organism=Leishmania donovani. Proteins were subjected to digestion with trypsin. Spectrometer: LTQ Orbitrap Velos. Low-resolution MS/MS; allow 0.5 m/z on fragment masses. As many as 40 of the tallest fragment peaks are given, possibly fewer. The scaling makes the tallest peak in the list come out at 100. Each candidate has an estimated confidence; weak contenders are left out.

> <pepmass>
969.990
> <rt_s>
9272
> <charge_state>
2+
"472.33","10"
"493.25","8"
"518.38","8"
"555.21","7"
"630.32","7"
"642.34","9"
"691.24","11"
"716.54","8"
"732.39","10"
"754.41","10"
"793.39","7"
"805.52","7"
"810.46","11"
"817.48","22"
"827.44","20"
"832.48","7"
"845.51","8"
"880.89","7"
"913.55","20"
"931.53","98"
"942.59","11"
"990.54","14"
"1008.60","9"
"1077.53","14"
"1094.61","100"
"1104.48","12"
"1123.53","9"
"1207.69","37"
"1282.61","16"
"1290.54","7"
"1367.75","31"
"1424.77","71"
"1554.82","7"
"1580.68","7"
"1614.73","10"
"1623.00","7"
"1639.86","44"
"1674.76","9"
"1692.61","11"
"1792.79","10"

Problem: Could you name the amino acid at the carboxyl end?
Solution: It is lysine (K).

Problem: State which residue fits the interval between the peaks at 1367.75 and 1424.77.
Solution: That is a gap of 57.02, so it matches glycine (G) (residue mass 57.02).

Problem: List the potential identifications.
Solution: IWSQGC[Carbamidomethyl]LYNTEDLIVK
Conf.: near certain

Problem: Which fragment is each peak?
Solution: y(4) = 472.33; b(5)-NH3 = 555.21; y(6) = 716.54; b(6) = 732.39; y(7) = 817.48; b(7)-H2O = 827.44; b(7) = 845.51; y(8)-H2O or y(15)^2 = 913.55; y(8) = 931.53; b(8)-H2O = 990.54; b(8) = 1008.60; y(9)-NH3 = 1077.53; y(9) = 1094.61; b(9)-H2O = 1104.48; y(10) = 1207.69; y(11) = 1367.75; y(12) = 1424.77; b(13) = 1580.68; y(14) = 1639.86; b(15) = 1792.79

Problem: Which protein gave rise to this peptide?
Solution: carboxypeptidase Taq (CGC20_17560, A0A3S7WSA3), residues 464 to 479 (not unique: other genes encoding it, 1).

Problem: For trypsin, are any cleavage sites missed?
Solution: None present.

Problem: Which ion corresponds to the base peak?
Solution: Assignment for m/z 1094.61: y(9), i.e. the last 9 residues (YNTEDLIVK), charge 1+.

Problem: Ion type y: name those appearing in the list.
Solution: y4, y6, y7, y8, y9, y10, y11, y12 and y14.